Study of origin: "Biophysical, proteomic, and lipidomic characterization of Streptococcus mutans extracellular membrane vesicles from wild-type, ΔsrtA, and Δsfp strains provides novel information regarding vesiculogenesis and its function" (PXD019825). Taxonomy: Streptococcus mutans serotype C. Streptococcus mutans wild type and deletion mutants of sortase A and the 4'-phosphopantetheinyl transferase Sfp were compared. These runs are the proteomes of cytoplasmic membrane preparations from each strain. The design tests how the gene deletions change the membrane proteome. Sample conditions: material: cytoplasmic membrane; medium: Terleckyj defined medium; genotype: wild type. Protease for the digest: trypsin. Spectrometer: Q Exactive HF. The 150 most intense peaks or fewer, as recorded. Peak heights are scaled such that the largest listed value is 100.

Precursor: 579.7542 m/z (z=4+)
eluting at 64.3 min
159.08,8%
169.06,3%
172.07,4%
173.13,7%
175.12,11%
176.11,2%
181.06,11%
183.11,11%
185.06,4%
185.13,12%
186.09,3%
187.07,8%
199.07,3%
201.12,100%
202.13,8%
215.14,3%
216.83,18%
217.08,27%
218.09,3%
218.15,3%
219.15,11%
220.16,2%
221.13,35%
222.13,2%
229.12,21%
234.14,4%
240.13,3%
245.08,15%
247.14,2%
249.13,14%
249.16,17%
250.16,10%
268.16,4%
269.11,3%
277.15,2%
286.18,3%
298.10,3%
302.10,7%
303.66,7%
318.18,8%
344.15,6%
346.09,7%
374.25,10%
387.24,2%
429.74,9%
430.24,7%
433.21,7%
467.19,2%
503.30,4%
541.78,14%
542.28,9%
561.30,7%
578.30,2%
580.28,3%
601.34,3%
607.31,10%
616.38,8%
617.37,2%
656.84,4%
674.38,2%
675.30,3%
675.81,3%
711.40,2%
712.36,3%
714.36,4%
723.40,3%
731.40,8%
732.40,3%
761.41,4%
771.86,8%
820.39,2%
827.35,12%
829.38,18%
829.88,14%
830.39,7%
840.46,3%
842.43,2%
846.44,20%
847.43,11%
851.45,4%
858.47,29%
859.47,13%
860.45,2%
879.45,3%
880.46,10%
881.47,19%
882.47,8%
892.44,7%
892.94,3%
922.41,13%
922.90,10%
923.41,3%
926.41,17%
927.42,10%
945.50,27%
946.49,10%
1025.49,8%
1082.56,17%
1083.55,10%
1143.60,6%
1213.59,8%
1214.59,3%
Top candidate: DLDEGEDDDVMHVDDLEKAR
P(correct): 0.99
Also possible: none in contention
Elemental formula: C93H146N26O41S
Monoisotopic mass: 2314.9859 Da
Precursor error: +0.8 ppm
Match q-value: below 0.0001
Protein: DNA-directed RNA polymerase subunit beta (rpoB, Q8DS46)
Organism: Streptococcus mutans
Observed mass: 2314.988 Da
Residues the ladder does not order: D1-L2, G5-E6, K18-A19
Peak annotations:
a2	201.12
y8	945.50
internal DE-CO	217.08
b2	229.12
y7	846.44
y14²⁺	829.38
y9	1082.56
internal DE	245.08
y14²⁺ isotope	829.88
y9²⁺	541.78
y16²⁺	922.41
y1	175.12
y10²⁺	607.31
y16²⁺ isotope	922.90
y3	374.25
y9²⁺ isotope	542.28
internal EG-CO	159.08
internal EG	187.07
y5	616.38
y10	1213.59
y6	731.40
y13²⁺	771.86
a2 isotope	202.13
internal DDD	346.09
y14²⁺ 2nd isotope	830.39
internal DEG	302.10
b3	344.15
y4	503.30
y11²⁺	656.84
y12²⁺	714.36
internal MH	269.11
y16²⁺ 2nd isotope	923.41
y6 isotope	732.40
internal EG-H2O	169.06
y10 isotope	1214.59
internal DE-CO isotope	218.09
y5 isotope	617.37
internal HVDD	467.19